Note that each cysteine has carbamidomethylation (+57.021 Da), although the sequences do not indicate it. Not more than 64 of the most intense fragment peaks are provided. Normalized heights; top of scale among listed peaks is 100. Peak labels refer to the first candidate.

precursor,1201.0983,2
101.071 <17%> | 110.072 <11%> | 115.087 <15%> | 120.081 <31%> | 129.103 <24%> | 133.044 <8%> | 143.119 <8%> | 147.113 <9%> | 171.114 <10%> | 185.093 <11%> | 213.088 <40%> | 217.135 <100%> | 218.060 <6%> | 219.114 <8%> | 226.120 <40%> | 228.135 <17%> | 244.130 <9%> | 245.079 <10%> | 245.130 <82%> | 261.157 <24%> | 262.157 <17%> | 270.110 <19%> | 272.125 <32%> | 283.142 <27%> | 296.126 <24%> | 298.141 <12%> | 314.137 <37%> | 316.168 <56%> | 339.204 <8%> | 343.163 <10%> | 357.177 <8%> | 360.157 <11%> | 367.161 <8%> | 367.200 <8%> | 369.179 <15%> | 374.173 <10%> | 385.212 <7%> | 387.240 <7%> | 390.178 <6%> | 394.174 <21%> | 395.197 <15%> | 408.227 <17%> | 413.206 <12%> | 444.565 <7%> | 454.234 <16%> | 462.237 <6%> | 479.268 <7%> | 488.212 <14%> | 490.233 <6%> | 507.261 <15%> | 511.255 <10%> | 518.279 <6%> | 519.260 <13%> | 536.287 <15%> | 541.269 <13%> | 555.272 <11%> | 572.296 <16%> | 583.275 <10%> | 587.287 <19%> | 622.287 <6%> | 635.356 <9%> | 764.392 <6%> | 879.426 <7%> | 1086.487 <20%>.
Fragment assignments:
* 101.071 = immonium Q
* 120.081 = immonium F
* 129.103 = a2
* 147.113 = y1
* 244.130 = a3
* 261.157 = y2
* 270.110 = internal-GDP
* 272.125 = b3
* 283.142 = internal-QGP
* 296.126 = internal-PDT-H2O
* 314.137 = internal-PDT
* 316.168 = internal-PFA
* 339.204 = internal-PQI
* 357.177 = internal-QID
* 360.157 = internal-DPF
* 369.179 = b4
* 390.178 = internal-QFN
* 408.227 = y3
* 413.206 = internal-PDTV
* 454.234 = internal-PQID
* 518.279 = y4-H2O
* 519.260 = y4-NH3
* 536.287 = y4
* 541.269 = internal-PDTVQ
* 583.275 = internal-PQIDE
* 587.287 = b6
* 635.356 = y5
* 764.392 = y6
* 879.426 = y7
Possible identities:
* VGDPFAPDTVQGPQIDEVQFNK: very likely, 90%
Chemical formula: C107H161N27O36
Monoisotopic mass: 2400.1598 Da
Mass error: +9.3 ppm
Matched intensity: 46%
Bond coverage: 10 of 21
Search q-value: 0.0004
Order not fixed by the main ion series: V1-D3, F5-A6, P7-I15

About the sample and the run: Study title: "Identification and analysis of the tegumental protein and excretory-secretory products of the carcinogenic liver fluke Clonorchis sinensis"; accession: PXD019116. Organisms in this study: Rattus norvegicus and Clonorchis sinensis. Sample conditions: time: adult stage. Proteolysis: trypsin. The mass spectrometer was LTQ Orbitrap Elite.